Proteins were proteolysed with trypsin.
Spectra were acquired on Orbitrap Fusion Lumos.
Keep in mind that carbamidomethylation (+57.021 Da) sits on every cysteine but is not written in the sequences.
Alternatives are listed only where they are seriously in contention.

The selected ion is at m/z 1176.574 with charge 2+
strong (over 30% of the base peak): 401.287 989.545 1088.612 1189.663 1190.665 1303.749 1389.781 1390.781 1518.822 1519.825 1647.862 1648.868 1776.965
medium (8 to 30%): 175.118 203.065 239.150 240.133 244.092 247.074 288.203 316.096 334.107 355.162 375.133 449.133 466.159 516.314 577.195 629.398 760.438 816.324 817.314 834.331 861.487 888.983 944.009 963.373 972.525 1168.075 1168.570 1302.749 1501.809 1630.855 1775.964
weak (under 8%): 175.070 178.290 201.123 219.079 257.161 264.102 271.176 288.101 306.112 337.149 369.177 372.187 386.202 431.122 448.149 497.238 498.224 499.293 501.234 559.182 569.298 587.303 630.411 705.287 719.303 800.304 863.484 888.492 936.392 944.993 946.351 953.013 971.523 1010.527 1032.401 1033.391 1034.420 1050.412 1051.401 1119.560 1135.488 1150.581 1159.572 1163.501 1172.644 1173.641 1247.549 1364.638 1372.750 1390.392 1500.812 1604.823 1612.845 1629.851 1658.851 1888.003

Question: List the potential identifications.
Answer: {"DSMDQKEESITVQTMIDILR": "secure, 99%"}

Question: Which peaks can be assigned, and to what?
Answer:
1190.665: y10 isotope
1189.663: y10
401.287: y3
989.545: y8
1647.862: y14
1389.781: y12
1518.822: y13
1303.749: y11 isotope
1088.612: y9
861.487: y7
175.118: y1
449.133: b4
834.331: b7
1302.749: y11
316.096: b3-H2O
516.314: y4
963.373: b8
816.324: b7-H2O
577.195: b5
244.092: int(DQ)
760.438: y6
972.525: y8-NH3
334.107: b3
629.398: y5
203.065: b2
288.203: y2
375.133: int(MDQ)
1501.809: y13-H2O isotope
1775.964: y15
247.074: int(MD)
431.122: b4-H2O
705.287: b6
1500.812: y13-H2O
1629.851: y14-H2O
257.161: int(QK)
559.182: b5-H2O
1050.412: b9
175.070: a2
1372.750: y12-NH3
1032.401: b9-H2O
1173.641: y10-NH3 isotope
271.176: y2-NH3
1172.644: y10-NH3
946.351: b8-NH3
386.202: int(QKE)
501.234: int(DQKE)
372.187: int(DQK)
219.079: int(SM)
201.123: int(SI)
499.293: y4-NH3
306.112: a3

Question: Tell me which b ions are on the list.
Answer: b2, b3, b4, b5, b6, b7, b8 and b9.

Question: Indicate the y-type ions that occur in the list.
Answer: y1, y2, y3, y4, y5, y6, y7, y8, y9, y10, y11, y12, y13, y14 and y15.

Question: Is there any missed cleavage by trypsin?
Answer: 1 altogether: after K6.